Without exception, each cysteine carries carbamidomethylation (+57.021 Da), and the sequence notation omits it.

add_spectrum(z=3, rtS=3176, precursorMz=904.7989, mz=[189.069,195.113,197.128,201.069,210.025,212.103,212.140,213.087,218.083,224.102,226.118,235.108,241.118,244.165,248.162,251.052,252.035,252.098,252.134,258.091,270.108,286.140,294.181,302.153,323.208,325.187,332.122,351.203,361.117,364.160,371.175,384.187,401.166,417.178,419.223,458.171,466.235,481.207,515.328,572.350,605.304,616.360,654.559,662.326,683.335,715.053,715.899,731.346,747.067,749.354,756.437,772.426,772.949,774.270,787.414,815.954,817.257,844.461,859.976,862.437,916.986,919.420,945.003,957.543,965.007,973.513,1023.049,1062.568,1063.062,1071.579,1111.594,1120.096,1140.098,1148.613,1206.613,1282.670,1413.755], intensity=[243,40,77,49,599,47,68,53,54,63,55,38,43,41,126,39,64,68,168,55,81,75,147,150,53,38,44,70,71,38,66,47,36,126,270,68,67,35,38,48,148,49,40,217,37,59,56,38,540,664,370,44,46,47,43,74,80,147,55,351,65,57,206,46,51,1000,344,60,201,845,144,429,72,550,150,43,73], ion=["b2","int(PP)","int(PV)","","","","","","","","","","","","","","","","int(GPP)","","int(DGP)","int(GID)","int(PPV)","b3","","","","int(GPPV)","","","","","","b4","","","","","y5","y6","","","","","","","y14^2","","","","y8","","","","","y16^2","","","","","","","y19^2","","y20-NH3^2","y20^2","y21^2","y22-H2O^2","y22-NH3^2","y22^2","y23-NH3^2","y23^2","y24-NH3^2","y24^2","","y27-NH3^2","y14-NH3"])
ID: MGIDGPPVGGNSSLGSINRFPSGLGLGR
Confidence: near certain, 99%
Modifications: none; Elemental formula: C116H190N36O37S; Intensity explained: 53%; Backbone bonds with an ion: 13 of 27; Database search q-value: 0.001; Precursor neutral mass: 2711.375 Da; Stretches of unproven order: M1-G2, G10-S12, S13-L14, G15-F20, P21-S22, L24-R28

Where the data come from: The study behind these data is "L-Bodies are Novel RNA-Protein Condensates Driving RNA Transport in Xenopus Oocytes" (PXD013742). Sample from Xenopus laevis. Conditions of this sample: material: oocyte lysate, cross-linked, size-exclusion void-volume fractions; time: stage II oocyte. The proteins had been digested by trypsin. The measurements were made on Q Exactive.